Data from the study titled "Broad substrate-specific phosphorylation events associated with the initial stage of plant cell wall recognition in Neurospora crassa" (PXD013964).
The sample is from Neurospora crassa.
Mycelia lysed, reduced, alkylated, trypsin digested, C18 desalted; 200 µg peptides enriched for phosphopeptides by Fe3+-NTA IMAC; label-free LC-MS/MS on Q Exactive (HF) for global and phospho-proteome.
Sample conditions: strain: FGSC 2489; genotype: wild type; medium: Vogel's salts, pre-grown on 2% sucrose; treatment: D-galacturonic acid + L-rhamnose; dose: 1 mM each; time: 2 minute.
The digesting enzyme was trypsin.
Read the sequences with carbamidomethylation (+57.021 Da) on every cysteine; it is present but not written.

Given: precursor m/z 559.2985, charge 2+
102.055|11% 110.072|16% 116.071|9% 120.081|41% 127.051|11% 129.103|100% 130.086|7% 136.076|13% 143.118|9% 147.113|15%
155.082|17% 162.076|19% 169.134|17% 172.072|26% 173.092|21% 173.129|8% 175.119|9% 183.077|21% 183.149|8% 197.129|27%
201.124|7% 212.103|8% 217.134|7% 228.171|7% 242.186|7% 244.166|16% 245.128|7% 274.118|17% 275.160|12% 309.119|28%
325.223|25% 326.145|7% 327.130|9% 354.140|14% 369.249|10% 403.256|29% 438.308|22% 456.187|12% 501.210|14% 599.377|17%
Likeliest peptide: EAGNFPVKLE[Methyl] (about even)
Observed mass: 1116.582 Da
What each peak is:
102.055,a1
120.081,Imm-F
162.076,y1
173.092,a2
183.077,b2-H2O
275.160,y2
325.223,internal PVK
354.140,b4-H2O
403.256,y3
438.308,internal PVKL
501.210,b5-H2O
599.377,y5